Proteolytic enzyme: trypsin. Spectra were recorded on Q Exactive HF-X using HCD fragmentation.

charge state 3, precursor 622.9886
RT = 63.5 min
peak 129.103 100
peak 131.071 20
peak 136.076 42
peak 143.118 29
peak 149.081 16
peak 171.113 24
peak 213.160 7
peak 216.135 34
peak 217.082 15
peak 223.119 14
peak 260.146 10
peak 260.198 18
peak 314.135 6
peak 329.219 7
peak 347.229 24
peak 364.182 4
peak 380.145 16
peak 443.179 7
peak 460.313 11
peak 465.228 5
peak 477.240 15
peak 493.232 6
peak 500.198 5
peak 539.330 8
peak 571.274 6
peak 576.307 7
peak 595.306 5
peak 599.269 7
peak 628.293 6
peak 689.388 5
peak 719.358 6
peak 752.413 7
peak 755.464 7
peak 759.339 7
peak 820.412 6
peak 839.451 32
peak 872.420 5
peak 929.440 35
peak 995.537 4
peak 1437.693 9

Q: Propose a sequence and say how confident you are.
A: VAMKPSEEGVSEYLSKL
Reliability: very high, 99%

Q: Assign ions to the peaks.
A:
136.076  imm(Y)
143.118  a2
171.113  b2
216.135  int(SK)
217.082  int(SE)
260.198  y2
314.135  int(PSE)
329.219  y3-H2O
347.229  y3
380.145  int(SEY)
443.179  int(PSEE)
460.313  y4
465.228  b9(2+)
493.232  int(SEYL)
500.198  int(PSEEG)
599.269  int(PSEEGV)
719.358  y13(2+)
752.413  y6
839.451  y7
872.420  b8
929.440  b9
995.537  y9

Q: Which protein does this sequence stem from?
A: 2-Cys peroxiredoxin (tpx1, Q9N699), residues 179 to 195.

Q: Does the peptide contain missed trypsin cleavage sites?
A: 1 in total, after K16.

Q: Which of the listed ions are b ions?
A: b2, b8 and b9.